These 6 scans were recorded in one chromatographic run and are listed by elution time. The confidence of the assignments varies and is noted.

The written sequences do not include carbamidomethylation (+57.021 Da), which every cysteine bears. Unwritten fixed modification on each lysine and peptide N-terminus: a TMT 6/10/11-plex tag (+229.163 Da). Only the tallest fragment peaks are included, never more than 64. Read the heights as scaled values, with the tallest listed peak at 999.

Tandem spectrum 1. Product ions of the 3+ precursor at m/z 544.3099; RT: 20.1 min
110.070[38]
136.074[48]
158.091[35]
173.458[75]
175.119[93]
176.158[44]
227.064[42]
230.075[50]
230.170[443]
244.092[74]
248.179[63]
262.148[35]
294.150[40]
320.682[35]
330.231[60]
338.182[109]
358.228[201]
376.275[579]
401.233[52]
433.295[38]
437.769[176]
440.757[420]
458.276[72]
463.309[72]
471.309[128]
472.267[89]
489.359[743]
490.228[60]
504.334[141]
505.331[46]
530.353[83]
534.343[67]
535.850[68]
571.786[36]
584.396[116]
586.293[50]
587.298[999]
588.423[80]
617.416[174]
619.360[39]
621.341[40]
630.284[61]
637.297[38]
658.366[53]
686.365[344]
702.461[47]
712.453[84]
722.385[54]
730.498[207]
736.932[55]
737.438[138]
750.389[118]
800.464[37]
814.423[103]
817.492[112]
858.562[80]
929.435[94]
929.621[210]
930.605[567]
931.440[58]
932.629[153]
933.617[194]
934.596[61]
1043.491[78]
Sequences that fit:
1. GNADVQN(deam)NVLK 95%
Peak annotations:
110.070[38] <unknown>
136.074[48] <unknown>
158.091[35] <unknown>
173.458[75] <unknown>
175.119[93] <unknown>
176.158[44] <unknown>
227.064[42] <unknown>
230.075[50] <unknown>
230.170[443] <cleaved tag>
244.092[74] <unknown>
248.179[63] <unknown>
262.148[35] <unknown>
294.150[40] <unknown>
320.682[35] <unknown>
330.231[60] <unknown>
338.182[109] <unknown>
358.228[201] <unknown>
376.275[579] <y1>
401.233[52] <b2>
433.295[38] <unknown>
437.769[176] <unknown>
440.757[420] <unknown>
458.276[72] <unknown>
463.309[72] <unknown>
471.309[128] <unknown>
472.267[89] <b3>
489.359[743] <y2>
490.228[60] <unknown>
504.334[141] <unknown>
505.331[46] <unknown>
530.353[83] <unknown>
534.343[67] <unknown>
535.850[68] <unknown>
571.786[36] <unknown>
584.396[116] <unknown>
586.293[50] <unknown>
587.298[999] <b4>
588.423[80] <y3>
617.416[174] <unknown>
619.360[39] <unknown>
621.341[40] <unknown>
630.284[61] <unknown>
637.297[38] <unknown>
658.366[53] <a5>
686.365[344] <b5>
702.461[47] <y4>
712.453[84] <unknown>
722.385[54] <unknown>
730.498[207] <unknown>
736.932[55] <unknown>
737.438[138] <unknown>
750.389[118] <unknown>
800.464[37] <y5-17>
814.423[103] <b6>
817.492[112] <y5>
858.562[80] <unknown>
929.435[94] <b7>
929.621[210] <unknown>
930.605[567] <unknown>
931.440[58] <unknown>
932.629[153] <unknown>
933.617[194] <unknown>
934.596[61] <unknown>
1043.491[78] <b8>

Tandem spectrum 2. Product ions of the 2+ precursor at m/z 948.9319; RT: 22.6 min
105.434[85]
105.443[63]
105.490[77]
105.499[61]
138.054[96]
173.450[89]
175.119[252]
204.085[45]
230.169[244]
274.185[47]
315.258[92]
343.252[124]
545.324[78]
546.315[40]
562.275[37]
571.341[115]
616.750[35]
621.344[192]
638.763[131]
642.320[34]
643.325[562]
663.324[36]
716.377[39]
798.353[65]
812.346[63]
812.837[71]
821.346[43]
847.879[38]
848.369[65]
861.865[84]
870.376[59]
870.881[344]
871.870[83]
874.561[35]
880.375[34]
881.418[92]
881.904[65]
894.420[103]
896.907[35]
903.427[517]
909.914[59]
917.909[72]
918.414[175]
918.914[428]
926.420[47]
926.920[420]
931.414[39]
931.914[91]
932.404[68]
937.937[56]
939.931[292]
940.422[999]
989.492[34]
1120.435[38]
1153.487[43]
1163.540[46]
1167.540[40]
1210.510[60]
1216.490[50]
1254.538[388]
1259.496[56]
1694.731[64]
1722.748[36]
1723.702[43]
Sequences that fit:
1. IYDTCIGCTQCVR and a sodium ion in place of a proton (+21.982 Da), position not fixed by the fragments 90%
Peak annotations:
105.434[85] <unknown>
105.443[63] <unknown>
105.490[77] <unknown>
105.499[61] <unknown>
138.054[96] <unknown>
173.450[89] <unknown>
175.119[252] <y1>
204.085[45] <unknown>
230.169[244] <cleaved tag>
274.185[47] <y2>
315.258[92] <a1>
343.252[124] <b1>
545.324[78] <unknown>
546.315[40] <unknown>
562.275[37] <y4>
571.341[115] <unknown>
616.750[35] <unknown>
621.344[192] <unknown>
638.763[131] <unknown>
642.320[34] <unknown>
643.325[562] <b3>
663.324[36] <y5>
716.377[39] <unknown>
798.353[65] <unknown>
812.346[63] <unknown>
812.837[71] <unknown>
821.346[43] <unknown>
847.879[38] <unknown>
848.369[65] <unknown>
861.865[84] <unknown>
870.376[59] <unknown>
870.881[344] <unknown>
871.870[83] <unknown>
874.561[35] <unknown>
880.375[34] <y7>
881.418[92] <unknown>
881.904[65] <unknown>
894.420[103] <unknown>
896.907[35] <unknown>
903.427[517] <unknown>
909.914[59] <unknown>
917.909[72] <unknown>
918.414[175] <unknown>
918.914[428] <unknown>
926.420[47] <unknown>
926.920[420] <unknown>
931.414[39] <unknown>
931.914[91] <unknown>
932.404[68] <unknown>
937.937[56] <unknown>
939.931[292] <parent-18^2>
940.422[999] <parent-17^2>
989.492[34] <unknown>
1120.435[38] <unknown>
1153.487[43] <y9>
1163.540[46] <unknown>
1167.540[40] <unknown>
1210.510[60] <unknown>
1216.490[50] <unknown>
1254.538[388] <y10>
1259.496[56] <unknown>
1694.731[64] <unknown>
1722.748[36] <b12>
1723.702[43] <unknown>

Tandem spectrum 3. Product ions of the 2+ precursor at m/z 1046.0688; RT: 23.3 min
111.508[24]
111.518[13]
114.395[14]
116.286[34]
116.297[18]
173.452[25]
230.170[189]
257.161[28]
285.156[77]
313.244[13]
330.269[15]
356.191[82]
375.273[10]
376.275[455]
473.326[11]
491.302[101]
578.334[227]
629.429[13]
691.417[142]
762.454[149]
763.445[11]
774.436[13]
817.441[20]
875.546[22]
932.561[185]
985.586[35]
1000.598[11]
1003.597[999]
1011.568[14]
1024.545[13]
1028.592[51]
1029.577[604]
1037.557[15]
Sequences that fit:
1. QRGFEIYEFISDK as its M+1 isotope 40%
Peak annotations:
111.508[24] <unknown>
111.518[13] <unknown>
114.395[14] <unknown>
116.286[34] <unknown>
116.297[18] <unknown>
173.452[25] <unknown>
230.170[189] <cleaved tag>
257.161[28] <unknown>
285.156[77] <unknown>
313.244[13] <unknown>
330.269[15] <unknown>
356.191[82] <unknown>
375.273[10] <unknown>
376.275[455] <y1>
473.326[11] <unknown>
491.302[101] <y2>
578.334[227] <y3>
629.429[13] <unknown>
691.417[142] <y4>
762.454[149] <unknown>
763.445[11] <unknown>
774.436[13] <unknown>
817.441[20] <unknown>
875.546[22] <unknown>
932.561[185] <unknown>
985.586[35] <unknown>
1000.598[11] <unknown>
1003.597[999] <unknown>
1011.568[14] <unknown>
1024.545[13] <unknown>
1028.592[51] <unknown>
1029.577[604] <unknown>
1037.557[15] <unknown>

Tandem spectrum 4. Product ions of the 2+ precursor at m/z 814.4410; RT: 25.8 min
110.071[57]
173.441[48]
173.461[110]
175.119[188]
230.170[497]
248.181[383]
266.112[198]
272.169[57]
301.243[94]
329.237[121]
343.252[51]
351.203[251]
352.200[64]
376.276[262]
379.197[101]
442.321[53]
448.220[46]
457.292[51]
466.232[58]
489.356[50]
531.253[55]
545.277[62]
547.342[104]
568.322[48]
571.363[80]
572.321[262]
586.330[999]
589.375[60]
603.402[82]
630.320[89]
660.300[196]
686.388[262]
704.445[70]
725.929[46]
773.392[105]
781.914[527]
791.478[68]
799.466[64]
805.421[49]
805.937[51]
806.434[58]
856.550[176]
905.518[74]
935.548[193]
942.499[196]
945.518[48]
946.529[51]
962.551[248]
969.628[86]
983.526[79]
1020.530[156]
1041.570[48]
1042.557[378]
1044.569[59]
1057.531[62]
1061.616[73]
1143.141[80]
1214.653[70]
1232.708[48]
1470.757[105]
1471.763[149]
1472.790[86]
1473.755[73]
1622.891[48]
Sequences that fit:
1. VLEN(deam)LGADPSNIR 90%
Peak annotations:
110.071[57] <unknown>
173.441[48] <unknown>
173.461[110] <unknown>
175.119[188] <y1>
230.170[497] <cleaved tag>
248.181[383] <unknown>
266.112[198] <unknown>
272.169[57] <unknown>
301.243[94] <a1>
329.237[121] <b1>
343.252[51] <unknown>
351.203[251] <unknown>
352.200[64] <unknown>
376.276[262] <unknown>
379.197[101] <unknown>
442.321[53] <b2>
448.220[46] <unknown>
457.292[51] <unknown>
466.232[58] <unknown>
489.356[50] <unknown>
531.253[55] <unknown>
545.277[62] <unknown>
547.342[104] <unknown>
568.322[48] <y5-18>
571.363[80] <b3>
572.321[262] <unknown>
586.330[999] <y5>
589.375[60] <unknown>
603.402[82] <unknown>
630.320[89] <unknown>
660.300[196] <unknown>
686.388[262] <b4>
704.445[70] <unknown>
725.929[46] <unknown>
773.392[105] <unknown>
781.914[527] <unknown>
791.478[68] <unknown>
799.466[64] <b5>
805.421[49] <unknown>
805.937[51] <parent-17^2>
806.434[58] <parent-17^2+i>
856.550[176] <unknown>
905.518[74] <unknown>
935.548[193] <unknown>
942.499[196] <y9>
945.518[48] <unknown>
946.529[51] <unknown>
962.551[248] <unknown>
969.628[86] <unknown>
983.526[79] <unknown>
1020.530[156] <unknown>
1041.570[48] <unknown>
1042.557[378] <b8>
1044.569[59] <unknown>
1057.531[62] <y10>
1061.616[73] <unknown>
1143.141[80] <unknown>
1214.653[70] <unknown>
1232.708[48] <unknown>
1470.757[105] <unknown>
1471.763[149] <unknown>
1472.790[86] <unknown>
1473.755[73] <unknown>
1622.891[48] <unknown>

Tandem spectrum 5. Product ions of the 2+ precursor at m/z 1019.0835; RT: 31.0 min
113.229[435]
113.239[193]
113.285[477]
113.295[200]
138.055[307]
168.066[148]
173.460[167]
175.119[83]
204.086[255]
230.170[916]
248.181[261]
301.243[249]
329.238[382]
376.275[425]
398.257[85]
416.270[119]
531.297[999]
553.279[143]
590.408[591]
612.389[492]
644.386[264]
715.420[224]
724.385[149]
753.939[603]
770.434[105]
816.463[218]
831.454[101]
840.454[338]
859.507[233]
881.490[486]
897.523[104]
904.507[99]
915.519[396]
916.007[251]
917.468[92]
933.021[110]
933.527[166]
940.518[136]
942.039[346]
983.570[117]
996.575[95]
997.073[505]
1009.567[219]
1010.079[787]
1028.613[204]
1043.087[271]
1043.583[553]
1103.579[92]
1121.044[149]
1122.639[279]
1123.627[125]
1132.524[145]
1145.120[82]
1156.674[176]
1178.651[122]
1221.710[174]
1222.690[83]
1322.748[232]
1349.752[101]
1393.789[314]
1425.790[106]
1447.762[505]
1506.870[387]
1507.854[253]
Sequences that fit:
1. VSDIATVLQPGDTLK and a sodium ion in place of a proton (+21.982 Da), position not fixed by the fragments 90%
Peak annotations:
113.229[435] <unknown>
113.239[193] <unknown>
113.285[477] <unknown>
113.295[200] <unknown>
138.055[307] <unknown>
168.066[148] <unknown>
173.460[167] <unknown>
175.119[83] <unknown>
204.086[255] <unknown>
230.170[916] <cleaved tag>
248.181[261] <unknown>
301.243[249] <a1>
329.238[382] <b1>
376.275[425] <y1>
398.257[85] <b2-18>
416.270[119] <b2>
531.297[999] <b3>
553.279[143] <unknown>
590.408[591] <y3>
612.389[492] <unknown>
644.386[264] <b4>
715.420[224] <b5>
724.385[149] <unknown>
753.939[603] <y12^2>
770.434[105] <unknown>
816.463[218] <b6>
831.454[101] <unknown>
840.454[338] <unknown>
859.507[233] <unknown>
881.490[486] <y6>
897.523[104] <b7-18>
904.507[99] <unknown>
915.519[396] <unknown>
916.007[251] <unknown>
917.468[92] <unknown>
933.021[110] <unknown>
933.527[166] <unknown>
940.518[136] <unknown>
942.039[346] <unknown>
983.570[117] <unknown>
996.575[95] <unknown>
997.073[505] <unknown>
1009.567[219] <unknown>
1010.079[787] <parent-18^2>
1028.613[204] <b8>
1043.087[271] <unknown>
1043.583[553] <unknown>
1103.579[92] <unknown>
1121.044[149] <unknown>
1122.639[279] <y8>
1123.627[125] <unknown>
1132.524[145] <unknown>
1145.120[82] <unknown>
1156.674[176] <b9>
1178.651[122] <unknown>
1221.710[174] <y9>
1222.690[83] <unknown>
1322.748[232] <y10>
1349.752[101] <unknown>
1393.789[314] <y11>
1425.790[106] <unknown>
1447.762[505] <b12>
1506.870[387] <y12>
1507.854[253] <unknown>

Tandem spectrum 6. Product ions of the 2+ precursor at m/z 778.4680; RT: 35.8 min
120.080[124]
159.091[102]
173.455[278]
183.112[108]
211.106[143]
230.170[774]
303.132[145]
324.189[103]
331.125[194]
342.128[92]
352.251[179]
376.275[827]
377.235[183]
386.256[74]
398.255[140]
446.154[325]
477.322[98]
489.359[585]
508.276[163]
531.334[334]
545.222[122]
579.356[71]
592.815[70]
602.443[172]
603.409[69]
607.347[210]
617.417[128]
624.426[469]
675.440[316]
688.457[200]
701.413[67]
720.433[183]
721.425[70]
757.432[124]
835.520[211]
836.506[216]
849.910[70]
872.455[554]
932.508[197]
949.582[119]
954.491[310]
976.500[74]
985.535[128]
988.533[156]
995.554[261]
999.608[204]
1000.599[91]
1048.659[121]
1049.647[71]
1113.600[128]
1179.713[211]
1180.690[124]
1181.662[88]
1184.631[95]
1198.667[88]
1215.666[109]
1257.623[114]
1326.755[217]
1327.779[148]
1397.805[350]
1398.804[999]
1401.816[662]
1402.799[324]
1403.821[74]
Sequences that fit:
1. FMVIPDILK with a sodium ion in place of a proton (+21.982 Da); the site is not settled 90%
Peak annotations:
120.080[124] <imm F>
159.091[102] <unknown>
173.455[278] <unknown>
183.112[108] <unknown>
211.106[143] <unknown>
230.170[774] <cleaved tag>
303.132[145] <unknown>
324.189[103] <unknown>
331.125[194] <unknown>
342.128[92] <unknown>
352.251[179] <unknown>
376.275[827] <y1>
377.235[183] <b1>
386.256[74] <unknown>
398.255[140] <unknown>
446.154[325] <unknown>
477.322[98] <unknown>
489.359[585] <y2>
508.276[163] <b2>
531.334[334] <unknown>
545.222[122] <unknown>
579.356[71] <a3>
592.815[70] <unknown>
602.443[172] <y3>
603.409[69] <unknown>
607.347[210] <b3>
617.417[128] <unknown>
624.426[469] <unknown>
675.440[316] <unknown>
688.457[200] <unknown>
701.413[67] <unknown>
720.433[183] <b4>
721.425[70] <unknown>
757.432[124] <unknown>
835.520[211] <unknown>
836.506[216] <y5>
849.910[70] <unknown>
872.455[554] <unknown>
932.508[197] <unknown>
949.582[119] <y6>
954.491[310] <b6>
976.500[74] <unknown>
985.535[128] <unknown>
988.533[156] <unknown>
995.554[261] <unknown>
999.608[204] <unknown>
1000.599[91] <unknown>
1048.659[121] <y7>
1049.647[71] <unknown>
1113.600[128] <unknown>
1179.713[211] <y8>
1180.690[124] <unknown>
1181.662[88] <unknown>
1184.631[95] <unknown>
1198.667[88] <unknown>
1215.666[109] <unknown>
1257.623[114] <unknown>
1326.755[217] <unknown>
1327.779[148] <unknown>
1397.805[350] <unknown>
1398.804[999] <unknown>
1401.816[662] <unknown>
1402.799[324] <unknown>
1403.821[74] <unknown>

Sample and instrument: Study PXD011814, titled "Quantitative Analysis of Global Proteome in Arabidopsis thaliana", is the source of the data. This one is from Arabidopsis thaliana. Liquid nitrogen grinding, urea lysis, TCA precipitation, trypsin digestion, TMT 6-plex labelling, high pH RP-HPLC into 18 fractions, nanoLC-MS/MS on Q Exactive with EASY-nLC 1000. The sample: material: seedling. Digestion protease: trypsin. Which instrument and fragmentation? Q Exactive and HCD.